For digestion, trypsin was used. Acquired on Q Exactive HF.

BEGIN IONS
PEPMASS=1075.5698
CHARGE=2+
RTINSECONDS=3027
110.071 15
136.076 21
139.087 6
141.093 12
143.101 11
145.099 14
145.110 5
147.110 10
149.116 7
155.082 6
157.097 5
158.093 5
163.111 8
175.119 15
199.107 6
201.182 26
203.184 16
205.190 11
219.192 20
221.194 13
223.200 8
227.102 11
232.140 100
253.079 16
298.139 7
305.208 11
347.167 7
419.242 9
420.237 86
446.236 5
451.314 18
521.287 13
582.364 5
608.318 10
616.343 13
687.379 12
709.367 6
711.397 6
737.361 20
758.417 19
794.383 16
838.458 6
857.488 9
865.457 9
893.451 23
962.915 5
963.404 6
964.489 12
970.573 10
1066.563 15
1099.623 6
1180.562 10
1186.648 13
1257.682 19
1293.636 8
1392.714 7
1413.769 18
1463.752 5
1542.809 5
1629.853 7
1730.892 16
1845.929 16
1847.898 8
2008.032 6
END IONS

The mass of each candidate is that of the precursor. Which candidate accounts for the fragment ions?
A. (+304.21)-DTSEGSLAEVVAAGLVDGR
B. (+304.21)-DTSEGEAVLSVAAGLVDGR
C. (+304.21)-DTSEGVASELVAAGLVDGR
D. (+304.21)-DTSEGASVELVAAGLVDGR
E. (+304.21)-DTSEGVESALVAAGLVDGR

C, that is, (+304.21)-DTSEGVASELVAAGLVDGR. Count of matched b and y ions: 20 for A, 20 for B, 26 for C, 23 for D and 24 for E.

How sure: 0.99
Fragment assignments: 175.119: y1 | 232.140: y2 | 347.167: y3 | 446.236: y4 | 616.343: y6 | 687.379: y7 | 758.417: y8 | 857.488: y9 | 970.573: y10 | 1186.648: y12 | 1257.682: y13 | 1413.769: y15 | 1542.809: y16 | 1629.853: y17 | 1730.892: y18 | 420.237: b1 | 521.287: b2 | 608.318: b3 | 737.361: b4 | 794.383: b5 | 893.451: b6 | 964.489: b7 | 1180.562: b9 | 1293.636: b10 | 1392.714: b11 | 1463.752: b12 | 158.093: y1-NH3 | 709.367: a4 | 865.457: a6 | 1066.563: prec-H2O++ | 157.097: internal GV